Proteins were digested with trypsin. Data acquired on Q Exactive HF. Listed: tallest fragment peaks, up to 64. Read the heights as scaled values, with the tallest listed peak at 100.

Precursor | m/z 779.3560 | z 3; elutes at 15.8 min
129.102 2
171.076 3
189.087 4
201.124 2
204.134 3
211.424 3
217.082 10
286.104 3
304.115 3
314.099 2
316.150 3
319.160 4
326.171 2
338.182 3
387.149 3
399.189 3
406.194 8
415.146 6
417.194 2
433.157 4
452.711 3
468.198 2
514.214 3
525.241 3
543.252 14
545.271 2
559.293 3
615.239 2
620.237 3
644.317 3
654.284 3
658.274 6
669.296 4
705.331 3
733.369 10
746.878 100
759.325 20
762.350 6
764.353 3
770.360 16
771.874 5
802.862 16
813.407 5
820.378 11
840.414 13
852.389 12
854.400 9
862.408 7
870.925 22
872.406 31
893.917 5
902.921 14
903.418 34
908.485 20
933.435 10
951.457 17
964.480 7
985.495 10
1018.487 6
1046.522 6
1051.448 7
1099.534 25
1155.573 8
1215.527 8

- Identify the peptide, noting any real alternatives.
  * TDSEVTVDM[Oxidation]DKNILTDHSN[Deamidated]GK - confident

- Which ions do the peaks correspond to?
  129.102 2 y1-H2O+
171.076 3 ?
189.087 4 a2+
201.124 2 ?
204.134 3 y2+
211.424 3 ?
217.082 10 b2+
286.104 3 b3-H2O+
304.115 3 b3+
314.099 2 ?
316.150 3 internal SEV
319.160 4 y3+
326.171 2 ?
338.182 3 ?
387.149 3 ?
399.189 3 ?
406.194 8 y4+
415.146 6 b4-H2O+
417.194 2 internal SEVT
433.157 4 b4+
452.711 3 ?
468.198 2 ?
514.214 3 b5-H2O+
525.241 3 y5-H2O+
543.252 14 y5+
545.271 2 ?
559.293 3 ?
615.239 2 ?
620.237 3 ?
644.317 3 ?
654.284 3 ?
658.274 6 y6+
669.296 4 ?
705.331 3 ?
733.369 10 ?
746.878 100 ?
759.325 20 y7+
762.350 6 ?
764.353 3 ?
770.360 16 ?
771.874 5 ?
802.862 16 y14++
813.407 5 ?
820.378 11 ?
840.414 13 ?
852.389 12 y15++
854.400 9 y8-H2O+
862.408 7 ?
870.925 22 y16-CH4SO++
872.406 31 y8+
893.917 5 y16-H2O++
902.921 14 y16++
903.418 34 ?
908.485 20 ?
933.435 10 ?
951.457 17 ?
964.480 7 ?
985.495 10 y9+
1018.487 6 ?
1046.522 6 ?
1051.448 7 ?
1099.534 25 y10+
1155.573 8 ?
1215.527 8 ?

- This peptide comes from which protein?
  3-isopropylmalate dehydratase (A6XGU6, Polytomella parva), residues 130 to 150.

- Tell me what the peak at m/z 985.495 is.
  What appears at m/z 985.495 is y9+, namely the last 9 residues (ILTDHSNGK), charge 1+.

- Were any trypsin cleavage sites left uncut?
  1 left uncut: after K11.